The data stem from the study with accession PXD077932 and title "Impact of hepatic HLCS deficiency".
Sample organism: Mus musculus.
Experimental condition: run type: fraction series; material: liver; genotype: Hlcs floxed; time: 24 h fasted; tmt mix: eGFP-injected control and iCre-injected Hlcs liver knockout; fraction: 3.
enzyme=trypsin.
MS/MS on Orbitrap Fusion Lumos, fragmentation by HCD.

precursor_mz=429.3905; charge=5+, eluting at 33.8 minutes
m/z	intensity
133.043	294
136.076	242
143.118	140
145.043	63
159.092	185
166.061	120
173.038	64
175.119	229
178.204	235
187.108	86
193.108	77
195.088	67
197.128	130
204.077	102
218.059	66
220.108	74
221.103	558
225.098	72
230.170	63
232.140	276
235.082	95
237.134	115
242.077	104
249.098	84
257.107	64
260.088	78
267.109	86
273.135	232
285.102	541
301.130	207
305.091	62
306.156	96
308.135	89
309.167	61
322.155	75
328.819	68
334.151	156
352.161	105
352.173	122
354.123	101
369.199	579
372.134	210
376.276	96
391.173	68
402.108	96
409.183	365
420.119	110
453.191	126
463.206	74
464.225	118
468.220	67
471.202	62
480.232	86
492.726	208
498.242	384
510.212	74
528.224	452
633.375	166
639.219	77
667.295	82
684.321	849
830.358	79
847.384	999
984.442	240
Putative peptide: M(ox)HSVGIC(cam)GSDVHYWEHGR (secure, 98%)
Molecular formula: C91H131N29O28S2
Monoisotopic mass: 2141.9160 Da
Intensity explained: 79%
Backbone bonds with an ion: 11 of 17
Source protein: Sorbitol dehydrogenase (Sord, Q64442)
Position in protein: 39-56
Organism: Mus musculus
Precursor neutral mass: 2141.916 Da
Stretches of unproven order: M1-H2, I6-V11
What each peak is:
  133.043 Imm-C(cam)
  136.076 Imm-Y
  159.092 Imm-W
  175.119 y1
  187.108 int(SV)
  195.088 int(HG)
  218.059 int(C(cam)G)
  221.103 b2-64
  225.098 int(HS)
  232.140 y2
  237.134 int(VH)
  242.077 int(GSD-18)
  249.098 int(EH-18)
  257.107 a2
  260.088 int(GSD)
  267.109 int(EH)
  273.135 int(HY-28)
  285.102 b2
  301.130 int(HY)
  305.091 int(C(cam)GS)
  308.135 b3-64
  328.819 y7(3+)
  334.151 y5-17(2+)
  352.161 int(DVH)
  352.173 y3-17
  354.123 b3-18
  369.199 y3
  372.134 b3
  420.119 int(C(cam)GSD)
  453.191 b4-18
  464.225 b5-64
  471.202 b4
  480.232 y4-18
  492.726 y7(2+)
  498.242 y4
  510.212 b5-18
  528.224 b5
  667.295 y5-17
  684.321 y5
  830.358 y6-17
  847.384 y6
  984.442 y7